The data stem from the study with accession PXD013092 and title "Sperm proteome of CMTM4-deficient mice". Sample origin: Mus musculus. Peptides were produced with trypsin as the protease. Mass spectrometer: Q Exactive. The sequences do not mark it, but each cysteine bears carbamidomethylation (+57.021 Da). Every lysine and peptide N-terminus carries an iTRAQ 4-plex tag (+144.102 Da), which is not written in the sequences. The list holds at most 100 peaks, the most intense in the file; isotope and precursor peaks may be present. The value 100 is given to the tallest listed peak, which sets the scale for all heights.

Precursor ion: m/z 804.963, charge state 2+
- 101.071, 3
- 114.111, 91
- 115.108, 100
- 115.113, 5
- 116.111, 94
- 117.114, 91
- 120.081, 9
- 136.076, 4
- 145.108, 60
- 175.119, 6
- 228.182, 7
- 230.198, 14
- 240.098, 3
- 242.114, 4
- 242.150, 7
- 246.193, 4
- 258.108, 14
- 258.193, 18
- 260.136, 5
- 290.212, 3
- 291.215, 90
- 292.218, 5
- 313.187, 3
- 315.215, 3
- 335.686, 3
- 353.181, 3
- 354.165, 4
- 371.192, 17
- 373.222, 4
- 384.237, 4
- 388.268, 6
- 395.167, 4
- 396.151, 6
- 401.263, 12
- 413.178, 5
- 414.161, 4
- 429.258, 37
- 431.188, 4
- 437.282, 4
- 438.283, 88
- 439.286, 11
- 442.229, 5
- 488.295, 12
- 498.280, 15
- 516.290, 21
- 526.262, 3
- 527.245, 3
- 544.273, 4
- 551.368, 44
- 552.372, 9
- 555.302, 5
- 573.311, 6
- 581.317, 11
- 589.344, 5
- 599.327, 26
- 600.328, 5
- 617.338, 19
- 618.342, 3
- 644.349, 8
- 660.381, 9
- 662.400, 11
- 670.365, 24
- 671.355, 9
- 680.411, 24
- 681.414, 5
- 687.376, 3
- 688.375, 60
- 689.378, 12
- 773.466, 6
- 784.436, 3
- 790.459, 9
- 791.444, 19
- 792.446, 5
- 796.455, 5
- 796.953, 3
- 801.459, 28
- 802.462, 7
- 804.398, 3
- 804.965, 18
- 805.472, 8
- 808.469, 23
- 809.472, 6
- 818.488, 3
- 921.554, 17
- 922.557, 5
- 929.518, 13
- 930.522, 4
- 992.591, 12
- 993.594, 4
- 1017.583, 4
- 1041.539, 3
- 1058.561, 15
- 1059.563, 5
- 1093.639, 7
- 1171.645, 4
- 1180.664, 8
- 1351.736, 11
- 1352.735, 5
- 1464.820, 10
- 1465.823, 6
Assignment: IGNSTAIQELFK
Estimated confidence: near certain
PTMs: only the fixed ones
Molecular formula: C67[13C]6H121N17[15N]2O21
Theoretical neutral mass: 1607.9126 Da
Share of listed intensity explained: 90%
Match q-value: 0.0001
Termini: one end was not made by the enzyme
Order not shown by the fragments: none
Peak labels:
  115.108 reporter ion
  116.111 reporter ion
  114.111 reporter ion
  117.114 reporter ion
  291.215 y(1)
  438.283 y(2)
  688.375 b(6)
  145.108 intact tag
  551.368 y(3)
  429.258 b(3)
  801.459 b(7)
  599.327 b(5)-H2O
  670.365 b(6)-H2O
  680.411 y(4)
  808.469 y(5)
  516.290 b(4)
  617.338 b(5)
  791.444 y(5)-NH3
  804.965 p^2
  258.193 b(1)
  921.554 y(6)
  371.192 internal IQE
  498.280 b(4)-H2O
  1058.561 b(9)
  230.198 a(1)
  258.108 internal QE
  929.518 b(8)
  689.378 b(6) iso1
  401.263 a(3)
  488.295 a(4)
  992.591 y(7)
  662.400 y(4)-H2O
  439.286 y(2) iso1
  1351.736 y(11)
  790.459 y(5)-H2O
  120.081 immonium F
  660.381 a(6)
  671.355 b(6)-NH3
  552.372 y(3) iso1
  805.472 p^2 iso1
  1180.664 y(9)
  1093.639 y(8)
  242.150 internal IQ
  802.462 b(7) iso1
  809.472 y(5) iso1
  773.466 a(7)
  681.414 y(4) iso1
  796.455 p-NH3^2
  1352.735 y(11) iso1
  442.229 internal AIQE
  922.557 y(6) iso1
  292.218 y(1) iso1
  792.446 y(5)-NH3 iso1
  589.344 a(5)
  600.328 b(5)-H2O iso1
  1059.563 b(9) iso1
  115.113 reporter ion
  993.594 y(7) iso1
  930.522 b(8) iso1
  1171.645 b(10)
  313.187 internal AIQ
  1041.539 b(9)-NH3
  784.436 b(7)-NH3
  315.215 b(2)
  796.953 p-NH3^2 iso1
  353.181 internal IQE-H2O
  618.342 b(5) iso1
  101.071 immonium Q
  240.098 internal QE-H2O